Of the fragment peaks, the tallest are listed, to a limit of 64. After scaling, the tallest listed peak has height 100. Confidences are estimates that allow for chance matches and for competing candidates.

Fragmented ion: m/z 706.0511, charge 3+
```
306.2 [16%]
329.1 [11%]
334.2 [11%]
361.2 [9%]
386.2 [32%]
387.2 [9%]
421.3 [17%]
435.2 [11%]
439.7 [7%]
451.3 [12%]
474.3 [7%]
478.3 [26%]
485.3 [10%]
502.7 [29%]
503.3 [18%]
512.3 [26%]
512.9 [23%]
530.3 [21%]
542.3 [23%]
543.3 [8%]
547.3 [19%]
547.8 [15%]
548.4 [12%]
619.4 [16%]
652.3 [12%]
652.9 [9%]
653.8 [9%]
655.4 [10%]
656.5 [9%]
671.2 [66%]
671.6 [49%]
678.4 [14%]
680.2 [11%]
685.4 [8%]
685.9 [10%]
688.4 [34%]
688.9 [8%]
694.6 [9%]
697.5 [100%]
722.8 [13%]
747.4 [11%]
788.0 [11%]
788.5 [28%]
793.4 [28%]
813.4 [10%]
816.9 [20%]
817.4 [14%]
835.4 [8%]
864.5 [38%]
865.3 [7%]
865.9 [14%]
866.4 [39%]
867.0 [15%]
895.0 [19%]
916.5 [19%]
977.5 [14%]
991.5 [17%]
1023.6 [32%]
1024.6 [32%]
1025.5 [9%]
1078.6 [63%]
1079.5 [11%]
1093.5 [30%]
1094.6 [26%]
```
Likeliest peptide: [TMTpro]-ALEEMSGAPISAIGVGPGR
Est. probability: 99%
Modified residues: a TMTpro tag on the N-terminus; Formula: C85[13C]7H155N23[15N]2O29S; Calculated mass: 2115.1319 Da; Error: -0.2 ppm; Matched intensity: 25%; Cleavages seen: 10 of 18; Order taken from the database: A1-E4, S6-G7, P9-I10, S11-A12, P17-R19
Labelled peaks: 329.1 [y3]; 386.2 [y4]; 485.3 [y5]; 542.3 [y6]; 655.4 [y7]; 813.4 [y9]; 1023.6 [y11]; 512.3 [y11^2]; 547.8 [y12^2]; 685.4 [y15^2]; 747.4 [b4]; 439.7 [b5^2]; 1093.5 [b8]; 652.3 [b10^2]; 788.0 [b13^2]; 866.4 [b15^2]; 895.0 [b16^2]; 387.2 [y4+i]; 543.3 [y6+i]

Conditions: This sample is of Streptomyces formicae origin. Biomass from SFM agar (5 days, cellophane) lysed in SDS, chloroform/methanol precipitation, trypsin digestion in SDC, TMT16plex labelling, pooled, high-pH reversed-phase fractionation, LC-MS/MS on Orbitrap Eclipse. Experimental condition: material: whole-cell biomass; medium: SFM agar; time: 5 days growth. Proteins were proteolysed with trypsin. Acquisition: CID on Orbitrap Eclipse. Fragment tolerance: 0.5 m/z.